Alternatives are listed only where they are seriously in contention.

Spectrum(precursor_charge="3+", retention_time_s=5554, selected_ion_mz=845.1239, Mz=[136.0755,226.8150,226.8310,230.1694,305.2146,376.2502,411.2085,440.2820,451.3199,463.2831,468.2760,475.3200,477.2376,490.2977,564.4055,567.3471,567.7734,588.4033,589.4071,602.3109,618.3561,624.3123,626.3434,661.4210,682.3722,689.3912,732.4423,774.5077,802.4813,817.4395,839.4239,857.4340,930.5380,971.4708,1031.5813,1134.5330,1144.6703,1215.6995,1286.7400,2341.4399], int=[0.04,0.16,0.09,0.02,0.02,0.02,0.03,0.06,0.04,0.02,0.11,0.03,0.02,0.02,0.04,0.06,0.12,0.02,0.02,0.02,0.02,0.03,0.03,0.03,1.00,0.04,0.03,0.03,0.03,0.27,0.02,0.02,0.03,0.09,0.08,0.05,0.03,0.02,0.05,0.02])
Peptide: [+304.2071]-ASYGSSNYIAAITQLAQTTLR
Reliability: near certain
Not ruled out: none
Backbone bonds with an ion: 15 of 20
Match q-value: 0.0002
Species: Bdellovibrio bacteriovorus
Neutral mass: 2532.350 Da
Order taken from the database: G4-S6, T18-R21
Fragment ions:
- 136.08: Imm-Y
- 305.21: whole tag
- 376.25: b1+
- 463.28: b2+
- 490.30: y4+
- 618.36: y5+
- 626.34: b3+
- 689.39: y6+
- 802.48: y7+
- 839.42: b6-H2O+
- 857.43: b6+
- 930.54: y8+
- 971.47: b7+
- 1031.58: y9+
- 1134.53: b8+
- 1144.67: y10+
- 1215.70: y11+
- 1286.74: y12+

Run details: Material from Bdellovibrio bacteriovorus HD100 was analysed. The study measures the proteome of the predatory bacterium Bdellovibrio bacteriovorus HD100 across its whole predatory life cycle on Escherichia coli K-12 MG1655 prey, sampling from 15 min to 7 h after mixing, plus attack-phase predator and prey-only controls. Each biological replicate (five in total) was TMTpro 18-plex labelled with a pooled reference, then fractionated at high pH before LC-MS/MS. Cleaved with trypsin. Data acquired on Orbitrap Fusion Lumos.